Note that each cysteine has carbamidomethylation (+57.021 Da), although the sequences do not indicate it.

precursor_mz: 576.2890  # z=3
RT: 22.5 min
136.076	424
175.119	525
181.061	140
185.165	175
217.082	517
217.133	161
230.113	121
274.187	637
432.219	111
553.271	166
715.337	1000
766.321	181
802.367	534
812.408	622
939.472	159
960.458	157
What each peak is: y1+ +R = 175.119; y3+ +QE = 432.219; y6+ +PAD = 715.337; y7+ +S = 802.367; b7+ = 812.408; internal-TQ = 230.113
Rank 1: PRTPMTQLSPADQER
Confidence: fairly high, 90%
Chemical formula: C71H119N23O25S
Monoisotopic mass: 1725.8468 Da
Mass error: -1.0 ppm
Intensity explained: 52%
Backbone bonds with an ion: 5 of 14
Neutral mass: 1725.845 Da

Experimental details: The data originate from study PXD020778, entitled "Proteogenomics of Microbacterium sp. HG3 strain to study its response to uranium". Sample from Microbacterium sp. The sample: strain: HG3. The digest was prepared with trypsin. Instrument: Q Exactive HF.